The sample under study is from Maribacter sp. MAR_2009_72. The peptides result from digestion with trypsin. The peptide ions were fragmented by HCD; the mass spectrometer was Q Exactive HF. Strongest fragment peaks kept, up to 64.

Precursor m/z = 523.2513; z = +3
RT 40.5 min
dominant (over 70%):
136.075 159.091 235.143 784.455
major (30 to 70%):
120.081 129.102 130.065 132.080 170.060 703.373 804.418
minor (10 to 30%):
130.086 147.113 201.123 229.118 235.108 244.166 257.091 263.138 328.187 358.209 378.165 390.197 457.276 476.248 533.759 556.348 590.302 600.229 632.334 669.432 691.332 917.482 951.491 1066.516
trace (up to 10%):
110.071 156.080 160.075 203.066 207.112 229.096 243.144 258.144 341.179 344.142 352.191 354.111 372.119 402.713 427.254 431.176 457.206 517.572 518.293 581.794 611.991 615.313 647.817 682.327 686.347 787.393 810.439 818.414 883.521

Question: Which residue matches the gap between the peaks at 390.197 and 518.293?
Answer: The peaks are 128.096 apart, matching lysine (K) with residue mass 128.095.

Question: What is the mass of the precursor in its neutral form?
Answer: Multiplying (m/z − 1.00728) by 3 gives a neutral mass of 1566.732 Da.

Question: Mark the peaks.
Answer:
147.11: y1 +K
390.20: y3 +NE
518.29: y4 +K
632.33: y5 +N
703.37: y6 +A
352.19: y6++
804.42: y7 +T
402.71: y7++
951.49: y8 +F
476.25: y8++
1066.52: y9 +D
533.76: y9++
590.30: y10++ +I
647.82: y11++ +D
691.33: y12++ +S
129.10: y1-H2O
130.09: y1-NH3
258.14: y2-H2O
615.31: y5-NH3
686.35: y6-NH3
787.39: y7-NH3
581.79: y10-NH3++
682.33: y12-H2O++
517.57: p-NH3+++
344.14: internal DID
431.18: internal SDID
120.08: immonium F
159.09: immonium W

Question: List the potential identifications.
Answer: WSDIDFTANKNEK - 99%
Probable co-eluting peptide: YVDLVVNPK, charge 2, m/z 523.80; its peaks: y2 244.17, b2 263.14, y3 358.21, b3 378.17, y4 457.28, y5 556.35, y6 669.43, y7 784.46, y8 883.52